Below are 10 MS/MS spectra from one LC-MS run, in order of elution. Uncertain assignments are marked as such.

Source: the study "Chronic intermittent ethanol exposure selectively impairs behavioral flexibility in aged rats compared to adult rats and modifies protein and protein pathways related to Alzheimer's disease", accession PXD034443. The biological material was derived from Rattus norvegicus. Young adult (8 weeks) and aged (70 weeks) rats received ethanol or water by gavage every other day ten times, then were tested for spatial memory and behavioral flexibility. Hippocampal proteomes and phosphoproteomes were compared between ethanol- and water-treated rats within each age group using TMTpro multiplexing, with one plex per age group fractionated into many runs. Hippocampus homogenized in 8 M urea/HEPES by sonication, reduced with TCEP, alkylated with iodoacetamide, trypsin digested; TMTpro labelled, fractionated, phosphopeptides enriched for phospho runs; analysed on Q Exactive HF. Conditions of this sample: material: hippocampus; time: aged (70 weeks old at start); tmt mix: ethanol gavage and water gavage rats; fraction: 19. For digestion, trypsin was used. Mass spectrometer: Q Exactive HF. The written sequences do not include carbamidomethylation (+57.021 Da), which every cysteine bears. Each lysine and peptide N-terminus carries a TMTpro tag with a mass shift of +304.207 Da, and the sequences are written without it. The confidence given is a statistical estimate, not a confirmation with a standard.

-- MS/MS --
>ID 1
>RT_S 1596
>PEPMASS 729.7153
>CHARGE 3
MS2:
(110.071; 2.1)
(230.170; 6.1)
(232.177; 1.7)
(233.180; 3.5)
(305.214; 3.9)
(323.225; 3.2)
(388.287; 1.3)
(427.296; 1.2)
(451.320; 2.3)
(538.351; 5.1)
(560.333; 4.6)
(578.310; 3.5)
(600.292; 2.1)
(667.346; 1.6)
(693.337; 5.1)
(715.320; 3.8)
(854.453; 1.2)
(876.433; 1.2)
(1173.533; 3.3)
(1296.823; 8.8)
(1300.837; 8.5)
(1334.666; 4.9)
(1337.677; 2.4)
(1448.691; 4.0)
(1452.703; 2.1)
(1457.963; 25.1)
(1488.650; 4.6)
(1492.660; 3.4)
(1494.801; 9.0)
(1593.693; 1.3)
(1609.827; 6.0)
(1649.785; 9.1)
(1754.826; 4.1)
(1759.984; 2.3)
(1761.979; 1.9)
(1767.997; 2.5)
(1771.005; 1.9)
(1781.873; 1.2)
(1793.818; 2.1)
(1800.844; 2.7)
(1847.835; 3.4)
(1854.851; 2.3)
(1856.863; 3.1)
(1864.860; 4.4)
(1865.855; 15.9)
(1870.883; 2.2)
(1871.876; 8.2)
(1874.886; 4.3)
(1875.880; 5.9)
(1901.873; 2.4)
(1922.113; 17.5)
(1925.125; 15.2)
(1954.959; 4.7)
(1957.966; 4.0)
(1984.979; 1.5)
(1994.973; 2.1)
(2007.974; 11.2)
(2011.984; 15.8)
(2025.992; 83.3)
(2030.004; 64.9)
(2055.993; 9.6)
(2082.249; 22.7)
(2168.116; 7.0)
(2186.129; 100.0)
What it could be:
#1 TGDDKGESNDSK + a sodium ion in place of a proton (+21.982 Da) (site open) [40%]
Measured neutral mass: 2186.124 Da
Identified fragments:
| m/z | ion |
|---|---|
| 305.214 | intact tag |
| 451.320 | y1 |
| 538.351 | y2 |
| 578.310 | b3 |
| 667.346 | b7^2 |
| 693.337 | b4 |
| 854.453 | y5 |
| 1494.801 | y8 |
| 1609.827 | y9 |
| 1649.785 | b10 |
| 1781.873 | y11 |

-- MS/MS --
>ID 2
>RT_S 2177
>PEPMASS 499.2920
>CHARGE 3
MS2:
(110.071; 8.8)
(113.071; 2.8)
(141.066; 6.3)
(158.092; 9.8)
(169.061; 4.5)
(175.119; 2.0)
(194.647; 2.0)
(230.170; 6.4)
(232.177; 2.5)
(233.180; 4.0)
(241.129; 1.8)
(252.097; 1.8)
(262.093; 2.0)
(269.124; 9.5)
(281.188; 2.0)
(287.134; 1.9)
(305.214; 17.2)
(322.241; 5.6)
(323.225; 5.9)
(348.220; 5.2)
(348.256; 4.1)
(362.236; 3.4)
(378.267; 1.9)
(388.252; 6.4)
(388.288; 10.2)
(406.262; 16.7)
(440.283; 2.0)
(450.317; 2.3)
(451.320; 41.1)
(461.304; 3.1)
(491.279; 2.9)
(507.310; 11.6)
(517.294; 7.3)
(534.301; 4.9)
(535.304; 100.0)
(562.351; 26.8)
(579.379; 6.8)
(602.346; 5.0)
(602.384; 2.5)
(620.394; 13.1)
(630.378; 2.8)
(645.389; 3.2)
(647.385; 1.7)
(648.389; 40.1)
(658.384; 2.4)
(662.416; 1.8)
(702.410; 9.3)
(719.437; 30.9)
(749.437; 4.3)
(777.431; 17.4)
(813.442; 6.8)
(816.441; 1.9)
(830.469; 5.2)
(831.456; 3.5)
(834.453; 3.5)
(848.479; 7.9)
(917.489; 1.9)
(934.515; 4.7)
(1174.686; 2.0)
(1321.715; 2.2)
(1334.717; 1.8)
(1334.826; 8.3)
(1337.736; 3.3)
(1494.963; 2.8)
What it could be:
#1 TEIEGT[Dehydrated]QK [90%]
Intensity explained: 73%
Bond coverage: 7 of 7
Species: Rattus norvegicus
Measured neutral mass: 1494.854 Da
Identified fragments:
| m/z | ion |
|---|---|
| 113.071 | int(GT[Dehydrated]-28) |
| 141.066 | int(GT[Dehydrated]) |
| 269.124 | int(GT[Dehydrated]Q) |
| 305.214 | intact tag |
| 378.267 | a1 |
| 406.262 | b1 |
| 451.320 | y1 |
| 507.310 | a2 |
| 517.294 | b2-18 |
| 535.304 | b2 |
| 562.351 | y2-17 |
| 579.379 | y2 |
| 620.394 | a3 |
| 630.378 | b3-18 |
| 645.389 | y3-17 |
| 648.389 | b3 |
| 662.416 | y3 |
| 702.410 | y4-17 |
| 719.437 | y4 |
| 749.437 | a4 |
| 777.431 | b4 |
| 816.441 | b5-18 |
| 830.469 | y5-18 |
| 831.456 | y5-17 |
| 834.453 | b5 |
| 848.479 | y5 |
| 917.489 | b6 |

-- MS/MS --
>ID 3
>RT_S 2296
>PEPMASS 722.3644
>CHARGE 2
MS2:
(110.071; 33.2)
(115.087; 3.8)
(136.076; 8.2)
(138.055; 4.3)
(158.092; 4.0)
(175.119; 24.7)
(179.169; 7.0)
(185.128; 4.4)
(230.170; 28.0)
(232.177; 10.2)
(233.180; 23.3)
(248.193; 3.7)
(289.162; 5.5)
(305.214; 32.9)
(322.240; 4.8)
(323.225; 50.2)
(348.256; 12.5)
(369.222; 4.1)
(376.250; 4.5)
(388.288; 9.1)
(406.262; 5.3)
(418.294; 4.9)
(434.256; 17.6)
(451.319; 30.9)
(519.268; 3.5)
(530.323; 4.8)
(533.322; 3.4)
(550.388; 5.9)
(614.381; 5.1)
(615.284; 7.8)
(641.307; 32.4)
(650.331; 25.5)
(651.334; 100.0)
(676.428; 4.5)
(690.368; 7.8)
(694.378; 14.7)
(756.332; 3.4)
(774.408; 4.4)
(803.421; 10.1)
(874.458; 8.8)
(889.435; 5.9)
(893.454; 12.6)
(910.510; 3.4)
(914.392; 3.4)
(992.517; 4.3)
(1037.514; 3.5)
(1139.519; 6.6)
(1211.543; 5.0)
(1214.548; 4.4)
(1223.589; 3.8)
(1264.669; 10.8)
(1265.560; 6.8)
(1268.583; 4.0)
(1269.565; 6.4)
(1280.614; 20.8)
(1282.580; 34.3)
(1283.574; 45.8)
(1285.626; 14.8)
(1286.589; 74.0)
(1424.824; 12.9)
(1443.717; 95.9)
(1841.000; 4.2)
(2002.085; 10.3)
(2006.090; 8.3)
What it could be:
#1 PQSADAYMTR [90%]
Intensity explained: 23%
Bond coverage: 6 of 9
Species: Rattus norvegicus
Measured neutral mass: 1442.714 Da
Identified fragments:
| m/z | ion |
|---|---|
| 136.076 | Y immonium |
| 158.092 | y1-17 |
| 175.119 | y1 |
| 305.214 | intact tag |
| 530.323 | b2 |
| 641.307 | y5 |
| 756.332 | y6 |
| 803.421 | b5 |
| 874.458 | b6 |
| 1037.514 | b7 |
| 1443.717 | precursor |

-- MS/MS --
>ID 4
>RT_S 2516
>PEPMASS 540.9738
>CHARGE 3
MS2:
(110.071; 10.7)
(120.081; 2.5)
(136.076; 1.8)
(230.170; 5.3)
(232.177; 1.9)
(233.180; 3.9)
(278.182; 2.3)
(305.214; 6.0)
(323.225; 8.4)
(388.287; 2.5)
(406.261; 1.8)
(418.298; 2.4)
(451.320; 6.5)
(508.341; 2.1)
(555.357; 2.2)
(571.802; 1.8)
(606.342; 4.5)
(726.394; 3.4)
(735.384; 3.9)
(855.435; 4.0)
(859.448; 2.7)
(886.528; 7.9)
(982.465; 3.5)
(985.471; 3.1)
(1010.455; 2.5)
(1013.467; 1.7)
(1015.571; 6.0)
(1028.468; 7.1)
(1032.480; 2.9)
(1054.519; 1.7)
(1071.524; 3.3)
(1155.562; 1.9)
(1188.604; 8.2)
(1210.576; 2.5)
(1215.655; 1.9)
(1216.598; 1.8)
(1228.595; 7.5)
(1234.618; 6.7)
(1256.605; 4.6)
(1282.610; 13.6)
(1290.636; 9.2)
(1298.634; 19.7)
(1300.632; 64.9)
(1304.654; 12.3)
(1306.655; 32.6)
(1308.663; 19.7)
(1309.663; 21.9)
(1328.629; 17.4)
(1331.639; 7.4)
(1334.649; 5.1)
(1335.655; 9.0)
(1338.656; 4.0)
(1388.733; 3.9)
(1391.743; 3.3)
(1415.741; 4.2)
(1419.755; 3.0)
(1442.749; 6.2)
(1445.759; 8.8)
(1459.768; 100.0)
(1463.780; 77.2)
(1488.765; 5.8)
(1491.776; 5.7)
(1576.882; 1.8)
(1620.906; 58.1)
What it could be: none found
Measured neutral mass: 1619.900 Da

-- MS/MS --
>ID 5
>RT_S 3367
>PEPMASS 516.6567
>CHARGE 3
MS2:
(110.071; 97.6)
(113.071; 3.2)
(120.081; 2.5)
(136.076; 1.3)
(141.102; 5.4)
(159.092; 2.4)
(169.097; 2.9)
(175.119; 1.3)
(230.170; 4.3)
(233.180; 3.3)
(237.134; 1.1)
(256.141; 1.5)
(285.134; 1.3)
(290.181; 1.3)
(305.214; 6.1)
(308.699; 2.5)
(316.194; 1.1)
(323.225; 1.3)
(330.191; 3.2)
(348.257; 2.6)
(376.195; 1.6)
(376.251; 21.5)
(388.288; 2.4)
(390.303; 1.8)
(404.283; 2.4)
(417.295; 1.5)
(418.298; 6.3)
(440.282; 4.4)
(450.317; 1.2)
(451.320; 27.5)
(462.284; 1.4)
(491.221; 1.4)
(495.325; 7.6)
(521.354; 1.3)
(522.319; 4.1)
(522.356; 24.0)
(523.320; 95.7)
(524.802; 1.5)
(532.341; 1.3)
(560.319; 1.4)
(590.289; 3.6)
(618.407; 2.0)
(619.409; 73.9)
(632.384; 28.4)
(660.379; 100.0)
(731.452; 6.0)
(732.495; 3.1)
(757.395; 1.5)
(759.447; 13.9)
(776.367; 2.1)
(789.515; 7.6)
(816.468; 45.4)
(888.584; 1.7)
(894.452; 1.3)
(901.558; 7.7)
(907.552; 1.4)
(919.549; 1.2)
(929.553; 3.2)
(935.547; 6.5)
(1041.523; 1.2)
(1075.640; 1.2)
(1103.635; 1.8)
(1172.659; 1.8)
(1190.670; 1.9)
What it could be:
#1 AFHVGLPAK [99%]
Intensity explained: 87%
Bond coverage: 8 of 8
Measured neutral mass: 1546.948 Da
Identified fragments:
| m/z | ion |
|---|---|
| 110.071 | H immonium |
| 120.081 | F immonium |
| 141.102 | int(PA-28) |
| 169.097 | int(PA) |
| 237.134 | int(HV) |
| 285.134 | int(FH) |
| 305.214 | intact tag |
| 348.257 | a1 |
| 376.251 | b1 |
| 451.320 | y1 |
| 495.325 | a2 |
| 522.356 | y2 |
| 523.320 | b2 |
| 619.409 | y3 |
| 632.384 | a3 |
| 660.379 | b3 |
| 731.452 | a4 |
| 732.495 | y4 |
| 759.447 | b4 |
| 789.515 | y5 |
| 816.468 | b5 |
| 888.584 | y6 |
| 901.558 | a6 |
| 929.553 | b6 |

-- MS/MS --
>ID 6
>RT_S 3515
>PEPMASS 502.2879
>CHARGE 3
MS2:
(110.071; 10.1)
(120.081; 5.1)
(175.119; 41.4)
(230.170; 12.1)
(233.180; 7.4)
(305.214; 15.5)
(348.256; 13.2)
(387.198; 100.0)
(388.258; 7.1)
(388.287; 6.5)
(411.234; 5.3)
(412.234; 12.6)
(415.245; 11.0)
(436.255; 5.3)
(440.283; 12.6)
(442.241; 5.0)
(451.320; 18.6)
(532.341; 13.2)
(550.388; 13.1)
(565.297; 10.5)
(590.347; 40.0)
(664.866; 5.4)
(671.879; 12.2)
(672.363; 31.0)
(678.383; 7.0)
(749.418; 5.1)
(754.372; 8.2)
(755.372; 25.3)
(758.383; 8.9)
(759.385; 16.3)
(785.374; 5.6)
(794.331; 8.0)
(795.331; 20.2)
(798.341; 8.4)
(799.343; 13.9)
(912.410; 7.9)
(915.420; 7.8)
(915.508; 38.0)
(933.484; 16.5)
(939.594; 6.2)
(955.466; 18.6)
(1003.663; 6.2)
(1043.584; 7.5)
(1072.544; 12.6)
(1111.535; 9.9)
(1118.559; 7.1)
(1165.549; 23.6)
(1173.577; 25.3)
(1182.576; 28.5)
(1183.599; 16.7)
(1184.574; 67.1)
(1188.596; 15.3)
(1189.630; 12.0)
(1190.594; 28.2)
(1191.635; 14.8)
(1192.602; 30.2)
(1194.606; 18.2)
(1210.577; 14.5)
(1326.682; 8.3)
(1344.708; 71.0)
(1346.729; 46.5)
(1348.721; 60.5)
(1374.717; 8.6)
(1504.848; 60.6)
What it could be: no reliable match
Measured neutral mass: 1503.842 Da

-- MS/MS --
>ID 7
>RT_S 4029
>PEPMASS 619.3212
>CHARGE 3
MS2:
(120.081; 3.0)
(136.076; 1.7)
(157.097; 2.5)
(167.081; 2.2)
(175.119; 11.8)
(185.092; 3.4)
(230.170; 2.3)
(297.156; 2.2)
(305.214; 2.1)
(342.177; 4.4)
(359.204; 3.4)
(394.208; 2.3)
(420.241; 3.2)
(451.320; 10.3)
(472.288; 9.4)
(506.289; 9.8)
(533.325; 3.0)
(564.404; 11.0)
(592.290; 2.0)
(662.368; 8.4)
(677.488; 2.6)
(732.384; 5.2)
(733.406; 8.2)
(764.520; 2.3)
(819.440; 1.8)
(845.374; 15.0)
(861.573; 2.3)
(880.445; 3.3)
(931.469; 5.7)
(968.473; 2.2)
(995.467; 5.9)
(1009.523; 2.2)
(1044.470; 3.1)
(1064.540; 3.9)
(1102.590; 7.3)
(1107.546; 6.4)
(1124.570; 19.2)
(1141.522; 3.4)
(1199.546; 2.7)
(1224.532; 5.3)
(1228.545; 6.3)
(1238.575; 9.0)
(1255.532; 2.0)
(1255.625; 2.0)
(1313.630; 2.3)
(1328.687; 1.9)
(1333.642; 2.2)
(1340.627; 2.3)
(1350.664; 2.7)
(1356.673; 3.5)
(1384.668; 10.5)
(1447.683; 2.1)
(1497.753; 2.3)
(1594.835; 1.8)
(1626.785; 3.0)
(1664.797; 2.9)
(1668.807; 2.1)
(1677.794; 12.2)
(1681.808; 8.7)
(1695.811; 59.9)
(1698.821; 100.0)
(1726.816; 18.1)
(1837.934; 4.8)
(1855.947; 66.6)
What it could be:
#1 SNPEPSVAFELPSR + a sodium ion in place of a proton (+21.982 Da) (site open) [90%]
Measured neutral mass: 1854.942 Da
Identified fragments:
| m/z | ion |
|---|---|
| 120.081 | F immonium |
| 175.119 | y1 |
| 305.214 | intact tag |
| 342.177 | y3-17 |
| 359.204 | y3 |
| 472.288 | y4 |
| 506.289 | b2 |
| 819.440 | y7 |
| 1102.590 | y10 |
| 1255.625 | b9 |
| 1333.642 | y12-17 |
| 1350.664 | y12 |
| 1356.673 | a10 |
| 1384.668 | b10 |
| 1447.683 | y13-17 |
| 1497.753 | b11 |
| 1664.797 | b13-17 |
| 1855.947 | precursor |

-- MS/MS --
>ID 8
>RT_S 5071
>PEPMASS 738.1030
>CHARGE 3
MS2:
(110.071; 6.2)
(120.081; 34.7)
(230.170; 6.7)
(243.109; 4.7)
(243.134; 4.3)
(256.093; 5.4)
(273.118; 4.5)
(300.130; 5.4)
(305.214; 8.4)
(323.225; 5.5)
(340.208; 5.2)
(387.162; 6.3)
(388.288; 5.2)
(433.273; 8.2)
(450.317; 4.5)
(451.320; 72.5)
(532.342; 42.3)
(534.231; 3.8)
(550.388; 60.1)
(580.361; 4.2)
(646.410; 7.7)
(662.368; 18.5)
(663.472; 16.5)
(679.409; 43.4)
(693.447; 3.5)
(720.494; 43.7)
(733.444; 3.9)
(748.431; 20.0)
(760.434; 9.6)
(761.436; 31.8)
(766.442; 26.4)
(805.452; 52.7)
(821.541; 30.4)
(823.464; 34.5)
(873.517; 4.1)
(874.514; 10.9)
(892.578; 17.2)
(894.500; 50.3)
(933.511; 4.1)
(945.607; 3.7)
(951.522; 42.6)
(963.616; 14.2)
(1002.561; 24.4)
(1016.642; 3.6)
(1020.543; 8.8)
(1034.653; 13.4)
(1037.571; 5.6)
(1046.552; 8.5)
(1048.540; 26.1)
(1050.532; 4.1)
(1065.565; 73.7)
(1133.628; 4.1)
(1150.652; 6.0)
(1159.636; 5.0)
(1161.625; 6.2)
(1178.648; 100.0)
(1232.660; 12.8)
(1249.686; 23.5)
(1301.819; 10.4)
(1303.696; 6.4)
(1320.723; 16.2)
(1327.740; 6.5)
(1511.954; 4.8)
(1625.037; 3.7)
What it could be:
#1 GAVFSGAGNIAAATGLVK [99%]
Intensity explained: 80%
Bond coverage: 16 of 17
Species: Rattus norvegicus
Measured neutral mass: 2211.287 Da
Identified fragments:
| m/z | ion |
|---|---|
| 120.081 | F immonium |
| 243.109 | int(AGN) |
| 273.118 | int(SGAG) |
| 300.130 | int(GAGN) |
| 305.214 | intact tag |
| 433.273 | b2 |
| 451.320 | y1 |
| 532.342 | b3 |
| 550.388 | y2 |
| 663.472 | y3 |
| 679.409 | b4 |
| 720.494 | y4 |
| 748.431 | b5-18 |
| 766.442 | b5 |
| 805.452 | b6-18 |
| 821.541 | y5 |
| 823.464 | b6 |
| 892.578 | y6 |
| 894.500 | b7 |
| 933.511 | b8-18 |
| 945.607 | y7-18 |
| 951.522 | b8 |
| 963.616 | y7 |
| 1016.642 | y8-18 |
| 1034.653 | y8 |
| 1037.571 | a9 |
| 1048.540 | b9-17 |
| 1065.565 | b9 |
| 1150.652 | a10 |
| 1161.625 | b10-17 |
| 1178.648 | b10 |
| 1232.660 | b11-17 |
| 1249.686 | b11 |
| 1303.696 | b12-17 |
| 1320.723 | b12 |

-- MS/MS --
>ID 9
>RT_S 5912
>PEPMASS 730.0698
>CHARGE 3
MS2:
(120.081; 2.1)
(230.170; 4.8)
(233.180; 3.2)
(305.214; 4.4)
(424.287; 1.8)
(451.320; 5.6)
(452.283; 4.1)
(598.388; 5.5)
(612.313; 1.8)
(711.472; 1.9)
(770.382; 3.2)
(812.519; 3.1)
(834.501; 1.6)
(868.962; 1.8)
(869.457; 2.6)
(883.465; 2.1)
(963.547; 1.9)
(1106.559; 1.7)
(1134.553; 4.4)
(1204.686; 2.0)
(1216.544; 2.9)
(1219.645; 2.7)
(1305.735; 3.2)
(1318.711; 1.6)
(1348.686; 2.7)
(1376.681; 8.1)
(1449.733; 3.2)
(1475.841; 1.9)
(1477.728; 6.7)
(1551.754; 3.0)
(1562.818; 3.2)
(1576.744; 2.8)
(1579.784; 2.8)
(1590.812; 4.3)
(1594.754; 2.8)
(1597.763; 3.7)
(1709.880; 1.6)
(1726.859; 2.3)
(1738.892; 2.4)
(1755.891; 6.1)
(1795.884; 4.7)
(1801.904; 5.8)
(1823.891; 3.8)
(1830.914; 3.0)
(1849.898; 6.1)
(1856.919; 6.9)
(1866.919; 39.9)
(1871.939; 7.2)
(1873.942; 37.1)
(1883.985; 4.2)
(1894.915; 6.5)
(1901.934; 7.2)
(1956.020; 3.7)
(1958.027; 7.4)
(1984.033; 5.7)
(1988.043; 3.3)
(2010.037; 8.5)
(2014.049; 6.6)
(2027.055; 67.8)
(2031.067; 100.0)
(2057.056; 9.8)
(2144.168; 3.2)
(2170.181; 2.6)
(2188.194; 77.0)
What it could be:
#1 FCTGLTQIETLFK, carrying a sodium ion in place of a proton (+21.982 Da) at an undetermined site [40%]
Measured neutral mass: 2187.188 Da
Identified fragments:
| m/z | ion |
|---|---|
| 120.081 | F immonium |
| 305.214 | intact tag |
| 424.287 | a1 |
| 451.320 | y1 |
| 452.283 | b1 |
| 598.388 | y2 |
| 612.313 | b2 |
| 711.472 | y3 |
| 770.382 | b4 |
| 812.519 | y4 |
| 868.962 | y12^2 |
| 869.457 | y12^2 M+1 |
| 883.465 | b5 |
| 963.547 | y5 |
| 1204.686 | y7 |
| 1305.735 | y8 |
| 1348.686 | a9 |
| 1376.681 | b9 |
| 1449.733 | a10 |
| 1475.841 | y10 |
| 1477.728 | b10 |
| 1562.818 | a11 |
| 1590.812 | b11 |
| 2188.194 | precursor |

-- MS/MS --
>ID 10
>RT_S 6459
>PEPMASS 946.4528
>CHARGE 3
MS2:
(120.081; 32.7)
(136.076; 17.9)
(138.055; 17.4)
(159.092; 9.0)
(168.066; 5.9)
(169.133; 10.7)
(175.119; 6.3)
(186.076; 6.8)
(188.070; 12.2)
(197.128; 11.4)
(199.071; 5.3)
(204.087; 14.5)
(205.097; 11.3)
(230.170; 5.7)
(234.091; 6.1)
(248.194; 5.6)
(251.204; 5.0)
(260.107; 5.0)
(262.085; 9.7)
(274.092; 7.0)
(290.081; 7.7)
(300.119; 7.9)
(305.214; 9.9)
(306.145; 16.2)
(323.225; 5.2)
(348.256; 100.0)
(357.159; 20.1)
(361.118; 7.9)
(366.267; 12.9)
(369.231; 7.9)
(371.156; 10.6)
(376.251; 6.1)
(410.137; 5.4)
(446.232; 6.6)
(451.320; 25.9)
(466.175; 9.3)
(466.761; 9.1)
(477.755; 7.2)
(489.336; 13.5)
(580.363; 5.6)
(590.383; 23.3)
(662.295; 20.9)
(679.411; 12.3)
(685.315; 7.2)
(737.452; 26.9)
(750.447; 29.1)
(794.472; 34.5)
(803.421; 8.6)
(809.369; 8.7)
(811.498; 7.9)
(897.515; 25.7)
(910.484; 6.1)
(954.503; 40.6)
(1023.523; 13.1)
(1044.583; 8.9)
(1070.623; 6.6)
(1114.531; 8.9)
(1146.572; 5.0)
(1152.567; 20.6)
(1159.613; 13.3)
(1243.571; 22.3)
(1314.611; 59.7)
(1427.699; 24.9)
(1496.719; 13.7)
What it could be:
#1 ALTFGCCEALCVLSAAFPVCTW [99%]
Intensity explained: 59%
Bond coverage: 15 of 21
Species: Rattus norvegicus
Measured neutral mass: 2836.337 Da
Identified fragments:
| m/z | ion |
|---|---|
| 120.081 | F immonium |
| 159.092 | W immonium |
| 169.133 | int(PV-28) |
| 197.128 | int(PV) |
| 205.097 | y1 |
| 234.091 | int(CT-28) |
| 260.107 | int(CV) |
| 262.085 | int(CT) |
| 290.081 | int(CE) |
| 305.214 | intact tag |
| 306.145 | y2 |
| 348.256 | a1 |
| 357.159 | int(PVC) |
| 361.118 | int(CEA) |
| 376.251 | b1 |
| 466.175 | y3 |
| 489.336 | b2 |
| 590.383 | b3 |
| 662.295 | y5 |
| 737.452 | b4 |
| 794.472 | b5 |
| 809.369 | y6 |
| 954.503 | b6 |
| 1114.531 | b7 |
| 1243.571 | b8 |
| 1314.611 | b9 |
| 1427.699 | b10 |